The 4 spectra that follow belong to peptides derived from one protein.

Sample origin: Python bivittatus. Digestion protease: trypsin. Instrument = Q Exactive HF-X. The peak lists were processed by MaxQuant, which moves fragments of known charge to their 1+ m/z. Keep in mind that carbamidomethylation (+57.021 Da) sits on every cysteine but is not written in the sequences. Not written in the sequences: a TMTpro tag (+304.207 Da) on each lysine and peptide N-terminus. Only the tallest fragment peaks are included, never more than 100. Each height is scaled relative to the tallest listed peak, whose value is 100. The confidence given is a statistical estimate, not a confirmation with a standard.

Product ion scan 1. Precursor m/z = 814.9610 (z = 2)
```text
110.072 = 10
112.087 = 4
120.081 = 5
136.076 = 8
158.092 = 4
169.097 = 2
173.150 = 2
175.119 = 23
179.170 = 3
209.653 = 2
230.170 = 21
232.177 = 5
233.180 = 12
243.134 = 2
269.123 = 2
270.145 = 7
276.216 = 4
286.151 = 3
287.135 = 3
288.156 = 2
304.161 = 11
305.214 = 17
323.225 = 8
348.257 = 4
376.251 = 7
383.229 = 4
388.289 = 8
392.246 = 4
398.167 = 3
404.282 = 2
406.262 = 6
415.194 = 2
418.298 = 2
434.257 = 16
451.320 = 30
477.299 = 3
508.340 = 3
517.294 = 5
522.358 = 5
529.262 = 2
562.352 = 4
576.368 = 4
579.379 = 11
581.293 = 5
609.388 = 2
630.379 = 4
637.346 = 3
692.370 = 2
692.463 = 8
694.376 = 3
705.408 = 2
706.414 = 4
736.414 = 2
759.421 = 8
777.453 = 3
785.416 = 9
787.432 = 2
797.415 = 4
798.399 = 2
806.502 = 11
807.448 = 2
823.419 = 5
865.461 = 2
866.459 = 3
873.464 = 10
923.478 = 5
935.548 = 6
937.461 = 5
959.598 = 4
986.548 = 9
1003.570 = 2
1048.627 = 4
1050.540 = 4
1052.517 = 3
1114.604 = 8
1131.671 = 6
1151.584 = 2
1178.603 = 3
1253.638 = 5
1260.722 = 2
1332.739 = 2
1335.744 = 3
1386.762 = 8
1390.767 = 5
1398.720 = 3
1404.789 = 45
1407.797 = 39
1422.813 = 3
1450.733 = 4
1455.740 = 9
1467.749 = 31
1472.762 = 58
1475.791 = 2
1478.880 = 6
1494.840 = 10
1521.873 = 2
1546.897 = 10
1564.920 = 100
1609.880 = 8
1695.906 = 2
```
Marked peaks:
ion	m/z
y1	451.320
y2	579.379
y3	692.463
y4	806.502
y5	935.548
y6	1048.627
b1	434.257
b2	581.293
b3	694.376
b4	823.419
b5	937.461
b6	1050.540
b7	1178.603
y2-NH3	562.352
y7-CH4SO	1131.671
b2-CH4SO	517.294
b3-CH4SO	630.379
b4-CH4SO	759.421
b5-CH4SO	873.464
b6-CH4SO	986.548
b7-CH4SO	1114.604
a1	406.262
tag ion	305.214
Top hit: EM[+15.9949]LENLQK, very high, 99%

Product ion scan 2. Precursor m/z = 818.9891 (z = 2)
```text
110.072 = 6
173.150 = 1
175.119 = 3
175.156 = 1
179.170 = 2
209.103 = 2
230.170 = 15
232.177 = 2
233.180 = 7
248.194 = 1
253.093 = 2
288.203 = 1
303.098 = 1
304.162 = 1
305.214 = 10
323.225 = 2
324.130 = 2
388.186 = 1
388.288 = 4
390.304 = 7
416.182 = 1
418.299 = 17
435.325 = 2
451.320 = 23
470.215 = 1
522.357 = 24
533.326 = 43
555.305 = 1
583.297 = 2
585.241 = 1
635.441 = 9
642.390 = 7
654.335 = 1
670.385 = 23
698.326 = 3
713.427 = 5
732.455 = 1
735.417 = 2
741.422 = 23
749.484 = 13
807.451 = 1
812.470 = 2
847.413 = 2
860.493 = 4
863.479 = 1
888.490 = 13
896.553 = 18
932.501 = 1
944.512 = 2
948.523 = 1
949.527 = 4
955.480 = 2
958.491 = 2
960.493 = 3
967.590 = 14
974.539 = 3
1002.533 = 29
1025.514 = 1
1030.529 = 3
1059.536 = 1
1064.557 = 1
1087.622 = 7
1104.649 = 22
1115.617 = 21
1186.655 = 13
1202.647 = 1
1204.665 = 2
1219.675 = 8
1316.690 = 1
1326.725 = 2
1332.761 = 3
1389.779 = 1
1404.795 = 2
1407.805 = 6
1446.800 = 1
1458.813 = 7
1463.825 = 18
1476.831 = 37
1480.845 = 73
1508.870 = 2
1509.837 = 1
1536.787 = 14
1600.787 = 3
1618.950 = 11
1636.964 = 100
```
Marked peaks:
ion	m/z
y1	451.320
y2	522.357
y3	635.441
y4	749.484
y5	896.553
y6	967.590
y7	1104.649
y8	1219.675
b1	418.299
b2	533.326
b3	670.385
b4	741.422
b5	888.490
b6	1002.533
b7	1115.617
b8	1186.655
y4-NH3	732.455
y7-NH3	1087.622
y8-NH3	1202.647
a1	390.304
a3	642.390
a4	713.427
a5	860.493
a6	974.539
prec	1636.964
HA internal	209.103
DH internal	253.093
DHA internal	324.130
HAFN internal	470.215
immonium H	110.072
tag ion	305.214
Top hit: LDHAFNIAK, very high, 99%

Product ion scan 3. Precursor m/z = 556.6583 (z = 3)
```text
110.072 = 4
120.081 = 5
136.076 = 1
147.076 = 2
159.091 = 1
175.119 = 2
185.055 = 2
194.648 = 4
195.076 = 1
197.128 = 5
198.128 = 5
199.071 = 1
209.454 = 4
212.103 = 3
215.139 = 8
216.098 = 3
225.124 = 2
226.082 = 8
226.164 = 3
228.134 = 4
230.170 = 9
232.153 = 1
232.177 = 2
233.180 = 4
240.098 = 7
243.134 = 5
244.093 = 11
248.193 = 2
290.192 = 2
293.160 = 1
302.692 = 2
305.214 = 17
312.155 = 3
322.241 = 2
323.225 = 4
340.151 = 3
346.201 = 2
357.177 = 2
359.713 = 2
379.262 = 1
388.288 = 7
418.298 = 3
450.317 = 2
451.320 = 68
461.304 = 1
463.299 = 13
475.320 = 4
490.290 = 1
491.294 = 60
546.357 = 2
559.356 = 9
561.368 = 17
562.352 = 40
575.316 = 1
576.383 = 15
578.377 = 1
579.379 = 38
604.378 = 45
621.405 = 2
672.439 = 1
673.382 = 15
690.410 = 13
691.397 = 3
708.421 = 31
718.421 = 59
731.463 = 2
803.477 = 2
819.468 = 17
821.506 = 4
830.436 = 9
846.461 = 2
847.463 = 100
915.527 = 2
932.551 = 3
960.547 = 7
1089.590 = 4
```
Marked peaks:
ion	m/z
y1	451.320
y1++	226.164
y2	579.379
y2++	290.192
y3	708.421
y4	821.506
b1	491.294
b2	604.378
b3	718.421
b4	847.463
b5	960.547
b6	1089.590
y2-H2O	561.368
y2-NH3	562.352
y3-H2O	690.410
y3-NH3	691.397
y3-NH3++	346.201
b4-NH3	830.436
a1	463.299
a2	576.383
a4	819.468
a5	932.551
EL-CO internal	215.139
NE-CO internal	216.098
EL-H2O internal	225.124
NE-H2O internal	226.082
LN internal	228.134
EL internal	243.134
NE internal	244.093
LNE internal	357.177
immonium W	159.091
tag ion	305.214
Top hit: WLNELEQK, very high, 99%

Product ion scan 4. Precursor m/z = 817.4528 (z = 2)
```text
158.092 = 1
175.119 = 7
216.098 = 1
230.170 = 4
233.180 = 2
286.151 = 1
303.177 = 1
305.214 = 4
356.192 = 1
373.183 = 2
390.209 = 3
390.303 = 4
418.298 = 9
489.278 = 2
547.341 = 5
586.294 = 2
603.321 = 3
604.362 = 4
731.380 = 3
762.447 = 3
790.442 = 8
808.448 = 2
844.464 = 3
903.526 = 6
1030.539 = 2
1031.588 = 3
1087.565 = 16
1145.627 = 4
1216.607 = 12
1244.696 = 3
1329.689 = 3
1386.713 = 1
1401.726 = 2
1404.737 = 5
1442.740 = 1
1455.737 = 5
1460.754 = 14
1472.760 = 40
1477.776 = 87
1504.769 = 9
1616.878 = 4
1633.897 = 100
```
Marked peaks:
ion	m/z
y1	175.119
y2	303.177
y3	390.209
y4	489.278
y5	603.321
y6	731.380
y7	844.464
y8	1030.539
y9	1087.565
y10	1216.607
b1	418.298
b2	547.341
b3	604.362
b4	790.442
b5	903.526
b6	1031.588
b7	1145.627
b8	1244.696
y1-NH3	158.092
y2-NH3	286.151
y3-NH3	373.183
y5-NH3	586.294
a1	390.303
a4	762.447
prec-H2O++	808.448
prec	1633.897
LQN internal	356.192
tag ion	305.214
Top hit: LEGWLQNVSQR, very high, 99%

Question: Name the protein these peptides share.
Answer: Dystrophin-like (LOC103062955, A0A9F5MVI1).